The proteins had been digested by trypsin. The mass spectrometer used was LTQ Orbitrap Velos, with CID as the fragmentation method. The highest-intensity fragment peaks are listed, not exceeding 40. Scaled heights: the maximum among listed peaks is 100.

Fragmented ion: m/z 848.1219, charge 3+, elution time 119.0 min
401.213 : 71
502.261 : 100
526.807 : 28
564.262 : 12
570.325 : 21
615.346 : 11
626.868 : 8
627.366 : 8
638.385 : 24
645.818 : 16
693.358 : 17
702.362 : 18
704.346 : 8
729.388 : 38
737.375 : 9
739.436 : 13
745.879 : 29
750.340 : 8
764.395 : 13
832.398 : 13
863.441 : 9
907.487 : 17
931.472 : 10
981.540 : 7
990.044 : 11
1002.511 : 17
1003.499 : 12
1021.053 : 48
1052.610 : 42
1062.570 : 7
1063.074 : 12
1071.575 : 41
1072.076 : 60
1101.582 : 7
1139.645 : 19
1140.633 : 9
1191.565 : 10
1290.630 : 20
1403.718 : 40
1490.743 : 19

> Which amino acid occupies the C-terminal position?
Arginine [R].

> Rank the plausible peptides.
ALDTYWLQEAVLSPLLNITPER (near certain)

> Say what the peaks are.
502.261 [y4]; 401.213 [y3]; 1072.076 [y18(2+) 13C]; 1052.610 [y9]; 1071.575 [y18(2+)]; 1403.718 [b12]; 729.388 [y6]; 526.807 [y9(2+)]; 570.325 [y10(2+)]; 1290.630 [b11]; 1139.645 [y10]; 1490.743 [b13]; 564.262 [b5]; 1063.074 [y18-17(2+)]; 615.346 [y5]; 990.044 [y17(2+)]; 1191.565 [b10]; 863.441 [b7]; 627.366 [y11(2+) 13C]; 626.868 [y11(2+)]; 750.340 [b6]; 1062.570 [y18-18(2+)]; 981.540 [y17-17(2+)]

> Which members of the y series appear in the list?
y3, y4, y5, y6, y9, y10, y11, y17 and y18.

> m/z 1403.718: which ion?
At m/z 1403.718 the ion is b12, which denotes the first 12 residues (ALDTYWLQEAVL), charge 1+.